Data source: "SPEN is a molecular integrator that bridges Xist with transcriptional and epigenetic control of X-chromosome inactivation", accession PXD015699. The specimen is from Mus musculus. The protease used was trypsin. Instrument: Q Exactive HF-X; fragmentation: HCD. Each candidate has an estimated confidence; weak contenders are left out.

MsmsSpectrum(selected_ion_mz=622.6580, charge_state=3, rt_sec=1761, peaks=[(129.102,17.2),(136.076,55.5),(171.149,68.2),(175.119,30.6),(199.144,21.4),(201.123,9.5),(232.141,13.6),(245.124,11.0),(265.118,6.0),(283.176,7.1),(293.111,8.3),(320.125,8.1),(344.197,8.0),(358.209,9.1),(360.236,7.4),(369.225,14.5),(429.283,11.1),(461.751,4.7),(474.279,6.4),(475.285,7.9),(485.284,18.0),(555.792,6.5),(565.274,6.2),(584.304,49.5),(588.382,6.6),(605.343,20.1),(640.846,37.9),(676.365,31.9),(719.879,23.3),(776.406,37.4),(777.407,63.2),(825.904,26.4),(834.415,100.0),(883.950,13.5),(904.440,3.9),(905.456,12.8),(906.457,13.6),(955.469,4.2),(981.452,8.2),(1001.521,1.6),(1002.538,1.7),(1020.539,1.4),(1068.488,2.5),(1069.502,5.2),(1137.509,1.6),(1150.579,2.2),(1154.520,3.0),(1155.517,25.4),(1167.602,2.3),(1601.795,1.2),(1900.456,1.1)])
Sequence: VVDNSALGSTPYHRPPR
Estimated confidence: 0.99
Elemental formula: C81H128N26O25; Bond coverage: 10 of 16; Protein match: Large ribosomal subunit protein uL14m (Mrpl14, Q9D1I6); Residues: 40-56; Protein's organism: Mus musculus; Precursor neutral mass: 1864.952 Da
Annotation: 136.076 (imm(Y)), 171.149 (a_2), 175.119 (y_1), 199.144 (b_2), 369.225 (y_3), 461.751 (y_7^2+), 555.792 (y_9^2+), 584.304 (y_10^2+), 640.846 (y_11^2+), 676.365 (y_12^2+), 719.879 (y_13^2+), 825.904 (y_15-NH3^2+), 834.415 (y_15^2+), 883.950 (y_16^2+), 1150.579 (y_10-NH3), 1167.602 (y_10)